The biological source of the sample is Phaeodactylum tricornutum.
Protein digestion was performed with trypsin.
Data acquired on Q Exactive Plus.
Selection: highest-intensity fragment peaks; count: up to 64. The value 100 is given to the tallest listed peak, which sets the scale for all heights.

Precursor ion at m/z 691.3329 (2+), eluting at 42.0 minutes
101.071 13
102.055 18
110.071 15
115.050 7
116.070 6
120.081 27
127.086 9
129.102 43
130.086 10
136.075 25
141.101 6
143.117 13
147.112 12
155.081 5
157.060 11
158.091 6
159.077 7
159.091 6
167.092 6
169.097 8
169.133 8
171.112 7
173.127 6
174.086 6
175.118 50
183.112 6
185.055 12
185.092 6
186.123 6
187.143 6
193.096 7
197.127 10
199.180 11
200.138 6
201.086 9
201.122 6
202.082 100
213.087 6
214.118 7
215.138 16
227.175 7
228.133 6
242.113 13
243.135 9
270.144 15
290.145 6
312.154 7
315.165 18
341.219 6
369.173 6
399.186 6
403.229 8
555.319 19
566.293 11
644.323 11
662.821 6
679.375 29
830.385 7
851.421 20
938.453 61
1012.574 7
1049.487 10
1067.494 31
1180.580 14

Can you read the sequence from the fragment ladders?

Converting the precursor at m/z 691.3329 (2+) to neutral mass gives 1380.651 Da.

y ladder (C-terminus first), start = water + proton (19.018):
y1 175.118: +156.100 = R
y2 290.145: +115.027 = D
y3 403.229: +113.084 = L/I
y4 566.293: +163.064 = Y
y5 679.375: +113.082 = L/I
y7 851.421: +172.046 = possibly D + G (order not shown)
y8 938.453: +87.032 = S
y9 1067.494: +129.041 = E
y10 1180.580: +113.086 = L/I
Difference between MH+ and the last y ion: 201.08 = possibly N + S (order not shown)

Start at 1.007 (a proton) and follow the b series from the N-terminus:
b2 202.082: +201.075 = possibly N + S (order not shown)
b3 315.165: +113.083 = L/I

Result: [201.075 Da]LES[172.046 Da]LYLDR, incomplete where a mass is shown. Any L could be I.

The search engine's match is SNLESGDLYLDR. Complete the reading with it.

201.075: SN, 201.075 by calculation
172.046: GD, 172.048 by calculation
Its calculated mass is 1380.652 Da, and the precursor gives 1380.651.

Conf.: 99%
Explained peaks:
m/z 175.118: y1
m/z 290.145: y2
m/z 403.229: y3
m/z 566.293: y4
m/z 679.375: y5
m/z 851.421: y7
m/z 938.453: y8
m/z 1067.494: y9
m/z 1180.580: y10
m/z 202.082: b2
m/z 315.165: b3
m/z 158.091: y1-NH3
m/z 1049.487: y9-H2O
m/z 185.055: b2-NH3
m/z 174.086: a2
m/z 200.138: int. NL-CO
m/z 215.138: int. LE-CO
m/z 228.133: int. NL
m/z 243.135: int. LE
m/z 102.055: imm(E)
m/z 136.075: imm(Y)